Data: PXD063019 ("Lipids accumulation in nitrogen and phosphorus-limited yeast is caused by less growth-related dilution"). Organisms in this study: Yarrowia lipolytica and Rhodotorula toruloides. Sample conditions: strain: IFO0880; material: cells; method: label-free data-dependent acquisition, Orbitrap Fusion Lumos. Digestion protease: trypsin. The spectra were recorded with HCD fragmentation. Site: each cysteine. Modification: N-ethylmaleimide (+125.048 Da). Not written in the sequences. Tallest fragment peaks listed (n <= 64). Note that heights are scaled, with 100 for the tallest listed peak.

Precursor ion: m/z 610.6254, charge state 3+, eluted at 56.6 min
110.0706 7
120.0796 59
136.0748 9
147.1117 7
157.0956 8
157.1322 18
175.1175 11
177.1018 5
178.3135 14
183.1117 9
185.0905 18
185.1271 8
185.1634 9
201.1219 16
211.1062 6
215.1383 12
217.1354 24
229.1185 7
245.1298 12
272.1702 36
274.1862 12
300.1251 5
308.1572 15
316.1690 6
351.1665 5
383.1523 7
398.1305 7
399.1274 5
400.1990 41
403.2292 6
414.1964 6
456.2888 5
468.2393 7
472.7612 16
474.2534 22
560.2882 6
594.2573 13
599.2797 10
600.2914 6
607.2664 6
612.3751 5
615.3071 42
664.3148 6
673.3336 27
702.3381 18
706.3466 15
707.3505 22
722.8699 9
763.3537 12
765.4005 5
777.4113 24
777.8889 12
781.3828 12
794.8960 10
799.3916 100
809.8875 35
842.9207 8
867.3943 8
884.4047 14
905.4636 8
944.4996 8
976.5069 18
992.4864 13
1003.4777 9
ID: AIDNGQVEGFPSPDEVR
Match probability: 99%
Alternative assignments: nothing close
Modified residues: none
Matched intensity: 47%
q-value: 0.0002
Observed mass: 1828.854 Da
Peak identities:
  120.0796 immonium F
  157.0956 int PS-CO
  157.1322 a2+
  175.1175 y1+
  185.0905 int PS
  185.1271 b2+
  201.1219 int ID-CO
  229.1185 int ID
  245.1298 int FP
  274.1862 y2+
  308.1572 y5++
  400.1990 y7++
  403.2292 y3+
  414.1964 b4+
  599.2797 b6+
  615.3071 y5+
  702.3381 y6+
  781.3828 y7-H2O+
  799.3916 y7+
  884.4047 b9+
  1003.4777 y9+